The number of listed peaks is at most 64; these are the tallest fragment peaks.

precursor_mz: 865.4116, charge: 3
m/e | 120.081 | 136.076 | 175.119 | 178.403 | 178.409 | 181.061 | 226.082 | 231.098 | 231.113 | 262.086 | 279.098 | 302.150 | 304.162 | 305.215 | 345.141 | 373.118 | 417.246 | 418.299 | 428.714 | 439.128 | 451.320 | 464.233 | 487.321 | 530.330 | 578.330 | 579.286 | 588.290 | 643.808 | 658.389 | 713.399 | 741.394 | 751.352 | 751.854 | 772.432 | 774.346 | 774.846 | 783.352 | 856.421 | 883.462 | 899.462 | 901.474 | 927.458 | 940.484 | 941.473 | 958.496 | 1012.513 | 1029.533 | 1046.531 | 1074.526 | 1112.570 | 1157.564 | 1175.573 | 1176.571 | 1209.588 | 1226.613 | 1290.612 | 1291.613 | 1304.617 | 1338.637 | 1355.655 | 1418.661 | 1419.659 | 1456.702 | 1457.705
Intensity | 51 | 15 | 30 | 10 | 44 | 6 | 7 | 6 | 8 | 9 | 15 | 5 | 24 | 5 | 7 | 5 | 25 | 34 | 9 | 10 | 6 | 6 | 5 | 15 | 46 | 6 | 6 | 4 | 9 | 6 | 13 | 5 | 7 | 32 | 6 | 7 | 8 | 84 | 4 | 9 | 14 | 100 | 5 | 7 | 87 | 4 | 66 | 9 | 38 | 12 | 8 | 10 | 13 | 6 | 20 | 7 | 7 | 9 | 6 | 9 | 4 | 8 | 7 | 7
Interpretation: [TMTpro]-LC[Carbamidomethyl]YDAFTENM[Oxidation]AGENQLLER
Chance of being right: 99%
Close rivals: none
Mods: a TMTpro tag on the N-terminus, carbamidomethylation on C2 and oxidation on M10
Elemental formula: C104[13C]7H173N27[15N]2O38S2
Calculated monoisotopic mass: 2593.2113 Da
Precursor mass error: +0.6 ppm
Explained intensity: 85%
Cleavages seen: 18 of 18
Taxon: Homo sapiens
Residues whose order the peaks leave open: none
Annotation: F immonium 120.081 | Y immonium 136.076 | y(1) 175.119 | internal TE 231.098 | internal NM[Oxidation] 262.086 | internal YD 279.098 | y(2) 304.162 | cleaved tag 305.215 | internal TEN 345.141 | y(3) 417.246 | b(1) 418.299 | internal C[Carbamidomethyl]YD 439.128 | y(4) 530.330 | b(2) 578.330 | y(5) 658.389 | a(3) 713.399 | b(3) 741.394 | y(13)-H2O^2 751.854 | y(6) 772.432 | b(4) 856.421 | y(7)-H2O 883.462 | a(5) 899.462 | y(7) 901.474 | b(5) 927.458 | y(8)-H2O 940.484 | y(8)-NH3 941.473 | y(8) 958.496 | y(9)-NH3 1012.513 | y(9) 1029.533 | a(6) 1046.531 | b(6) 1074.526 | y(10)-CH4SO 1112.570 | b(7)-H2O 1157.564 | b(7) 1175.573 | y(10) 1176.571 | y(11)-CH4SO 1226.613 | y(11) 1290.612 | y(11) M+1 1291.613 | b(8) 1304.617 | y(12)-CH4SO 1355.655 | b(9) 1418.661 | y(12) 1419.659 | y(13)-CH4SO 1456.702 | y(13)-CH4SO M+1 1457.705

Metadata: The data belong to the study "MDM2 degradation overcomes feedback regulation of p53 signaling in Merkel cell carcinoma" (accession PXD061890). The sample under study is from Homo sapiens. Protease for the digest: trypsin. MS2 spectra: HCD, acquired on Orbitrap Fusion Lumos.